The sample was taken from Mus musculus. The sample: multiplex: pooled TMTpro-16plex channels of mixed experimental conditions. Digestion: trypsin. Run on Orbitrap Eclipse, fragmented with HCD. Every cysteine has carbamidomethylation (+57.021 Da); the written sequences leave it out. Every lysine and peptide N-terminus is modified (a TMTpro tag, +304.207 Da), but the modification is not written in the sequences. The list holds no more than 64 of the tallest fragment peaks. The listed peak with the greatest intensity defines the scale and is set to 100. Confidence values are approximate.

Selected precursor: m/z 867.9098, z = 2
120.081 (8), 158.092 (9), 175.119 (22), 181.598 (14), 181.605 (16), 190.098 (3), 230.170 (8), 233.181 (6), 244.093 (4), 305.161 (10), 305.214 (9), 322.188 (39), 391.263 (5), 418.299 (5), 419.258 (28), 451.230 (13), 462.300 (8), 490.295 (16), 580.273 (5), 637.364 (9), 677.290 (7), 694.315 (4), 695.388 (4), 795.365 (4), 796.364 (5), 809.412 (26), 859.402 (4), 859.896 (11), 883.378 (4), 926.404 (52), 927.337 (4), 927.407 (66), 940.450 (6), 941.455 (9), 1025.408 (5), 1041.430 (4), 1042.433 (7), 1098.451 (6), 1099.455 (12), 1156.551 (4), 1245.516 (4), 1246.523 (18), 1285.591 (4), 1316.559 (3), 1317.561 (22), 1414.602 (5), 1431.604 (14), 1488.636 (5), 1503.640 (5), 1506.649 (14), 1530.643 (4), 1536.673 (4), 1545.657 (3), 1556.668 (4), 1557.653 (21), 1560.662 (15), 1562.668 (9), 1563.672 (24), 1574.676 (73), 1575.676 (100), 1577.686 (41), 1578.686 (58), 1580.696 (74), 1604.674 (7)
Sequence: NAFGDMTNEEFR 0.99
Calculated mass: 1733.8004 Da
Matched intensity: 30%
Bond coverage: 11 of 11
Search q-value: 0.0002
Protein match: Procathepsin L (Ctsl, P06797)
Location: 78-89
Taxon: Mus musculus
Precursor neutral mass: 1733.805 Da
Specificity: one end was not made by the enzyme
Stretches of unproven order: none
Matched peaks:
120.081 8 imm F
158.092 9 y1-NH3
175.119 22 y1
181.598 14 unassigned
181.605 16 unassigned
190.098 3 unassigned
230.170 8 unassigned
233.181 6 unassigned
244.093 4 unassigned
305.161 10 y2-NH3
305.214 9 whole tag
322.188 39 y2
391.263 5 a1
418.299 5 unassigned
419.258 28 b1
451.230 13 y3
462.300 8 a2
490.295 16 b2
580.273 5 y4
637.364 9 b3
677.290 7 y5-NH3
694.315 4 y5
695.388 4 unassigned
795.365 4 y6
796.364 5 unassigned
809.412 26 b5
859.402 4 precursor-NH3++
859.896 11 unassigned
883.378 4 unassigned
926.404 52 y7
927.337 4 unassigned
927.407 66 unassigned
940.450 6 b6
941.455 9 unassigned
1025.408 5 unassigned
1041.430 4 y8
1042.433 7 unassigned
1098.451 6 y9
1099.455 12 unassigned
1156.551 4 unassigned
1245.516 4 y10
1246.523 18 unassigned
1285.591 4 unassigned
1316.559 3 y11
1317.561 22 unassigned
1414.602 5 unassigned
1431.604 14 unassigned
1488.636 5 unassigned
1503.640 5 unassigned
1506.649 14 unassigned
1530.643 4 unassigned
1536.673 4 unassigned
1545.657 3 unassigned
1556.668 4 unassigned
1557.653 21 unassigned
1560.662 15 unassigned
1562.668 9 unassigned
1563.672 24 unassigned
1574.676 73 unassigned
1575.676 100 unassigned
1577.686 41 unassigned
1578.686 58 unassigned
1580.696 74 unassigned
1604.674 7 unassigned